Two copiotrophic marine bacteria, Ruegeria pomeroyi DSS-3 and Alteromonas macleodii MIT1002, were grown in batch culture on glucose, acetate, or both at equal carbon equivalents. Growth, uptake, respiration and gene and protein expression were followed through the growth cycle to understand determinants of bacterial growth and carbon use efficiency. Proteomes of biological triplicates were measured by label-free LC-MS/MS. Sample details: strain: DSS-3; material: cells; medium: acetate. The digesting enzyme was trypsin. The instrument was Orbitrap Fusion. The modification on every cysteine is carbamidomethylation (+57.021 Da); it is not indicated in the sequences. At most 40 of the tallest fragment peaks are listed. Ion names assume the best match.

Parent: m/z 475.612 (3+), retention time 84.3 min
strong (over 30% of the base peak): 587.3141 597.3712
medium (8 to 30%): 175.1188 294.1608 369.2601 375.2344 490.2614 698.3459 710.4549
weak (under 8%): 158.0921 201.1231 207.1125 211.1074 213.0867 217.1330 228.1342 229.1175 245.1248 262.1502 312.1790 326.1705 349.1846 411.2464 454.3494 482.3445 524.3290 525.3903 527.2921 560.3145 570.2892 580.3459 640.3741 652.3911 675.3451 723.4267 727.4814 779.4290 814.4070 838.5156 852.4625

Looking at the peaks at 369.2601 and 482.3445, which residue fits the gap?
The separation is 113.0844, consistent with leucine or isoleucine (L/I) at residue mass 113.0841.

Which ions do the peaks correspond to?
{"158.0921": "y1-NH3", "175.1188": "y1", "201.1231": "LS internal", "213.0867": "PD internal", "229.1175": "LD internal", "245.1248": "y2-NH3", "262.1502": "y2", "294.1608": "y5 2+", "326.1705": "PDL internal", "349.1846": "y6-H2O 2+", "369.2601": "b3", "375.2344": "y3", "411.2464": "b7-NH3 2+", "454.3494": "a4", "482.3445": "b4", "490.2614": "y4", "570.2892": "y5-NH3", "580.3459": "b5-NH3", "587.3141": "y5", "597.3712": "b5", "698.3459": "y6-NH3", "710.4549": "b6", "838.5156": "b7"}

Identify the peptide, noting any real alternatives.
#1 RVILDIQPDLSR, 99%
Looks chimeric with: VQPFDEAEKEAQLVHR (4+), giving b2 228.1342, y2 312.1790, y4 524.3290, y5 652.3911, y6 723.4267, y7 852.4625